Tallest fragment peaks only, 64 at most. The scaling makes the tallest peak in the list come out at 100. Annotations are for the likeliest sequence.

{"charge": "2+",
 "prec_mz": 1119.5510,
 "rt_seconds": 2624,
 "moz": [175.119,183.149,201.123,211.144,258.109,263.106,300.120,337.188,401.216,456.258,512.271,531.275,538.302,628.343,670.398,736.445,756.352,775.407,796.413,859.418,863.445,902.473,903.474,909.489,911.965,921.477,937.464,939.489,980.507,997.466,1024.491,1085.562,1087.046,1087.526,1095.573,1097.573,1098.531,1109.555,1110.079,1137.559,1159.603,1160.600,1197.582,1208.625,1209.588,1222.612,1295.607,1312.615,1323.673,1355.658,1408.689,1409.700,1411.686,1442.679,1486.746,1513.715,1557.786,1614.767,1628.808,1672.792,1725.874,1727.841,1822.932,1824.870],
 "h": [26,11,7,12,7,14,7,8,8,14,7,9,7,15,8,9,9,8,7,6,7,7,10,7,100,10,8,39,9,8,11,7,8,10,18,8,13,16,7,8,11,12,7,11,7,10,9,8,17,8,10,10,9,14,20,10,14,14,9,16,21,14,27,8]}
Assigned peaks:
* 175.119 = y1 +R
* 538.302 = y4 +YSI
* 736.445 = y6 +VV
* 980.507 = y8 +ED
* 1109.555 = y9 +E
* 1222.612 = y10 +I
* 1323.673 = y11 +T
* 1486.746 = y12 +Y
* 1557.786 = y13 +A
* 1628.808 = y14 +A
* 1725.874 = y15 +P
* 863.445 = y15 2+
* 1822.932 = y16 +P
* 911.965 = y16 2+
* 258.109 = b3 +AGE
* 337.188 = internal-PPAA
Interpretation: AGEASPPAAYTIEEDVVYSIR
How sure: confident
Calculated mass: 2237.0852 Da | Precursor mass error: +1.0 ppm | Explained intensity: 38% | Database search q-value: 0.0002 | Neutral mass: 2237.087 Da | Order not shown by the fragments: A1-E3, A4-S5, E14-D15, Y18-I20
Likely also present: LPDSVLTASSMLSATYAPGMAR/2 at m/z 1120.06, with b2 211.144, b5 512.271, y5 531.275, y9 937.464, y10 1024.491, y14 1442.679, y15 1513.715, y16 1614.767, y17 1727.841

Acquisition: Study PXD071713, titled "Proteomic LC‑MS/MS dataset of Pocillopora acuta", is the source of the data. Derived from Pocillopora acuta. The sample: material: whole larvae (pool of 10); time: stage 4 settler. The proteins underwent trypsin digestion. Spectra were acquired by HCD fragmentation; the instrument was Q Exactive HF.